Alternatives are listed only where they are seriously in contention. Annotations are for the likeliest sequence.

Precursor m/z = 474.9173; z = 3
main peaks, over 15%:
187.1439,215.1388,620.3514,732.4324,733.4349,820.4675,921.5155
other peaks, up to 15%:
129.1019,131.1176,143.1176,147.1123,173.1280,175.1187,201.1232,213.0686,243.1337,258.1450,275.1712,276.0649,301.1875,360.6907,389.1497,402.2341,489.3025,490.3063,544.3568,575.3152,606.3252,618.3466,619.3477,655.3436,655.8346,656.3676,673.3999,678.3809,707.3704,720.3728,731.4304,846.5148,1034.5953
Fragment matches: y1 +K at 147.1123, y4 +QIR at 544.3568, y5 +E at 673.3999, y6 +F at 820.4675, y7 +T at 921.5155, y8 +L at 1034.5953, y9²⁺ +D at 575.3152, b3 +LC[+57.0215]D at 389.1497, y1-H2O at 129.1019, y5-NH3 at 656.3676
Ranking:
#1 LC[+57.0215]DLTFEQIRK (confidence 99%)
Backbone bonds with an ion: 7 of 10 | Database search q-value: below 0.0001 | Precursor neutral mass: 1421.730 Da

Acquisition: The origin of the sample is Homo sapiens. Digestion enzyme: trypsin. MS/MS acquired on Orbitrap Fusion Lumos.